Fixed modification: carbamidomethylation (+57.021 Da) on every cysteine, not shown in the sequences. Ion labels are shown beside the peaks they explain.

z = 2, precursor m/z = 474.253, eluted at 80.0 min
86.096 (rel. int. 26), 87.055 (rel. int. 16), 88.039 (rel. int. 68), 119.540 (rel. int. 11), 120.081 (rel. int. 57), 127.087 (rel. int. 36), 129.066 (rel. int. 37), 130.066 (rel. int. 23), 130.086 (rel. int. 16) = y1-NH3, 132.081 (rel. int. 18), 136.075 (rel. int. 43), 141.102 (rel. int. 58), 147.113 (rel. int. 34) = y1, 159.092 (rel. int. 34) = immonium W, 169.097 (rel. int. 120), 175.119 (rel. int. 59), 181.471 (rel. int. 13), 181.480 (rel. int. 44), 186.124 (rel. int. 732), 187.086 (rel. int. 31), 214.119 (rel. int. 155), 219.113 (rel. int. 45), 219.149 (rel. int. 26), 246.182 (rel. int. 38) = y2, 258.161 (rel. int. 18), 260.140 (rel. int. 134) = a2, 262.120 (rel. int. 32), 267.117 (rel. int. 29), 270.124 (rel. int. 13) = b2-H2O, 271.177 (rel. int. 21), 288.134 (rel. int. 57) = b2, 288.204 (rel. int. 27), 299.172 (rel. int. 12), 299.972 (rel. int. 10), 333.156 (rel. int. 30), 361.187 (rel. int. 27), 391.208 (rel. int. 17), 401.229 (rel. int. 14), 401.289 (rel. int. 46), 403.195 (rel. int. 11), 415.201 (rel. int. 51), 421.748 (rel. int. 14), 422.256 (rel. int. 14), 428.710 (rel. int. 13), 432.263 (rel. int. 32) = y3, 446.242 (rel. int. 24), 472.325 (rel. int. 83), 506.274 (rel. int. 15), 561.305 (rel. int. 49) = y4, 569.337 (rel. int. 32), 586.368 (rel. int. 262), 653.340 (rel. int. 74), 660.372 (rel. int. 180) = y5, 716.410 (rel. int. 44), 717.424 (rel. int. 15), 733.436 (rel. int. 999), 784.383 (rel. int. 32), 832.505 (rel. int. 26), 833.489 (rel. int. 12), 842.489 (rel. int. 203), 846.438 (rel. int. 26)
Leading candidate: TWVEWVK (prob. 90%)
Chemical formula: C47H66N10O11
Calculated monoisotopic mass: 946.4913 Da
Share of listed intensity explained: 13%
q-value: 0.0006
From protein: Leucine--tRNA ligase, cytoplasmic (LARS1, Q9P2J5)
Residues: 769-775
Organism: Homo sapiens
Neutral mass: 946.491 Da
Stretches of unproven order: T1-W2

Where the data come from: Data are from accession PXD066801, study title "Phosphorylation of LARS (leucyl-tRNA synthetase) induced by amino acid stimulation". Sample species: Homo sapiens. The sample: strain: HEK293T; material: cells; genotype: overexpression of FLAG-tagged LARS; extract: anti-FLAG affinity purification, in-gel digest of LARS band. Protease: trypsin. Measured on Orbitrap Eclipse.